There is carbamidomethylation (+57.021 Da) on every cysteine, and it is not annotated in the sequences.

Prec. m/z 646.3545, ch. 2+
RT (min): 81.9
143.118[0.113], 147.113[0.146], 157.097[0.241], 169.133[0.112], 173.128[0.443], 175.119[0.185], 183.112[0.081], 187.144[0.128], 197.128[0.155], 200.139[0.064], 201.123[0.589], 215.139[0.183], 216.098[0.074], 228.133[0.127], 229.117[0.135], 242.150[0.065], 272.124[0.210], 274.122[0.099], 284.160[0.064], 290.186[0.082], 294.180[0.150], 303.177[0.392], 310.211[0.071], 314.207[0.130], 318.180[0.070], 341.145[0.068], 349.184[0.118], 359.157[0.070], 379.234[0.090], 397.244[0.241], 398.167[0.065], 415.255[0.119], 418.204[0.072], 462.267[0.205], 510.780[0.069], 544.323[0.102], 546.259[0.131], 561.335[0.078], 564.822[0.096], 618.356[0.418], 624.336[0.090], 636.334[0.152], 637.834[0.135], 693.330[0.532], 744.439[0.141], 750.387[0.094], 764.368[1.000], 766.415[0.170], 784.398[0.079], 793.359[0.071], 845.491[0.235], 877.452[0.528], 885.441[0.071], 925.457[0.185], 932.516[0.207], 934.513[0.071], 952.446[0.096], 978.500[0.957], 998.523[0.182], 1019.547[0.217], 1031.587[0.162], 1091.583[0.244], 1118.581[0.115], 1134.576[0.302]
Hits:
  SLITLAFQDQR (prob. 99%)
Precursor error: +1.0 ppm
Intensity explained: 52%
Bonds covered: 9 of 10
Source protein: Fascin (FSCN1, Q16658)
Position in protein: 175-185
Protein's organism: Homo sapiens
Assigned peaks:
173.128 → a2
175.119 → y1
183.112 → b2-H2O
187.144 → internal-IT-CO
197.128 → internal-IT-H2O
201.123 → b2
215.139 → internal-IT
303.177 → y2
314.207 → b3
397.244 → b4-H2O
415.255 → b4
418.204 → y3
546.259 → y4
637.834 → precursor-NH3^2+
693.330 → y5
764.368 → y6
877.452 → y7
978.500 → y8
1091.583 → y9

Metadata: Sample: Homo sapiens. The sample: strain: NB4; material: cells; medium: RPMI-1640; method: label-free nanoLC-MS/MS, Q Exactive, Top10 HCD. Fragmentation was carried out by HCD.